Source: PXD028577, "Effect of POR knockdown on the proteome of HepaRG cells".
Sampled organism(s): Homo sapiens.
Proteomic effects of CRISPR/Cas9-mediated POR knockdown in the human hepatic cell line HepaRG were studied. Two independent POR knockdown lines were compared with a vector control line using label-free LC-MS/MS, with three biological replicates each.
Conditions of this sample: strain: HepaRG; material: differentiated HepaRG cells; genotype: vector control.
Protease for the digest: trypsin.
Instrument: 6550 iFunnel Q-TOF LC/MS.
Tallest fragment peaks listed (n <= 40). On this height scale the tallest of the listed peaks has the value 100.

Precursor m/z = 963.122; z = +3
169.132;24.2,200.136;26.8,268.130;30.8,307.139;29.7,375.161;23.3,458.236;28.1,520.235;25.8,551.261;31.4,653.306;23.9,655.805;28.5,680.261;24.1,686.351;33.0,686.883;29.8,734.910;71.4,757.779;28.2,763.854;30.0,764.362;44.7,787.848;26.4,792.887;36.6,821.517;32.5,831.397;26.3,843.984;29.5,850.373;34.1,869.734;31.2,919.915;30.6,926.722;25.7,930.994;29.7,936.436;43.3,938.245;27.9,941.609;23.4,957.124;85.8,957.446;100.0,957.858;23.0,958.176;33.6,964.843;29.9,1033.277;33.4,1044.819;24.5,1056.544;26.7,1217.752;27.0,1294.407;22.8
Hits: {"QAGSDRPFTLDDLQYMIFHTPFC[Carbamidomethyl]K": "60%", "other": "40%"}
Observed mass: 2886.344 Da
What each peak is: [(307.139, "y2"), (520.235, "internal DLQY"), (551.261, "y4"), (763.854, "b14-18^2"), (764.362, "b14-17^2"), (792.887, "y12^2"), (919.915, "b16^2"), (936.436, "y7"), (957.124, "precursor-18^3"), (957.446, "precursor-17^3")]